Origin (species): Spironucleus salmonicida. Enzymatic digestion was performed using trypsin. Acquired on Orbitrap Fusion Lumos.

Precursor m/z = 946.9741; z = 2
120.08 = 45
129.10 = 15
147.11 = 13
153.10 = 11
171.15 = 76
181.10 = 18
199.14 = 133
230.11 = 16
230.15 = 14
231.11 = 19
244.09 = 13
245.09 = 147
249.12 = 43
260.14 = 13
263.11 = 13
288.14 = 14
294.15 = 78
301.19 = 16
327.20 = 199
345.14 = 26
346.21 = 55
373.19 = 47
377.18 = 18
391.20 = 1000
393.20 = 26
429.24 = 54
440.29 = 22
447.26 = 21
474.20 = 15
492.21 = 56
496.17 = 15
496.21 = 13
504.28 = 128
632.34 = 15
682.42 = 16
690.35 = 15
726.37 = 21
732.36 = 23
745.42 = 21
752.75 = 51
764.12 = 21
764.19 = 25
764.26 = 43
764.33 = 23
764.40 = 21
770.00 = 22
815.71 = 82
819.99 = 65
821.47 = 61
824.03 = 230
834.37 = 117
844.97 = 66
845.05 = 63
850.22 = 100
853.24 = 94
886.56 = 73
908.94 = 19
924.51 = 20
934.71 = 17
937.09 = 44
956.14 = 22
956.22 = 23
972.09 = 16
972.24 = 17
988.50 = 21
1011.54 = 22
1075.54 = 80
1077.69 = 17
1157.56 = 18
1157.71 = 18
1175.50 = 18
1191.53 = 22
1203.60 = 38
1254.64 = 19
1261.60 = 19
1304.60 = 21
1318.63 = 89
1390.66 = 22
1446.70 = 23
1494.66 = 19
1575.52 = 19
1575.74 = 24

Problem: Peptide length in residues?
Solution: It has 16 residues.

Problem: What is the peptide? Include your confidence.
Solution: VVFTQDQSQDLQIPM(+15.99)K
Confidence in the match: very strong

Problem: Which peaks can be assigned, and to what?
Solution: Imm-F 120.08, y1-H2O 129.10, y1 147.11, a2 171.15, b2 199.14, int(TQ) 230.11, y2-CH4SO 230.15, int(FT-H2O) 231.11, int(QD) 244.09, int(PM(+15.99)) 245.09, int(FT) 249.12, y2 294.15, y3-CH4SO 327.20, int(TQD) 345.14, b3 346.21, y3-H2O 373.19, int(FTQ) 377.18, y3 391.20, b4-H2O 429.24, y4-CH4SO 440.29, b4 447.26, int(FTQD) 492.21, y4 504.28, y5 632.34, b6 690.35, y6 745.42, y8-CH4SO 924.51, y8 988.50, y9-CH4SO 1011.54, y9 1075.54, y10 1203.60, b11 1261.60, y11 1318.63, y12 1446.70

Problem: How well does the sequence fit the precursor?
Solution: theoretical_mz=946.9748; error=-0.7 ppm.

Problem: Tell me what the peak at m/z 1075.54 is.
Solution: Ion y9 is the peak at m/z 1075.54: the last 9 residues (SQDLQIPMK), charge 1+.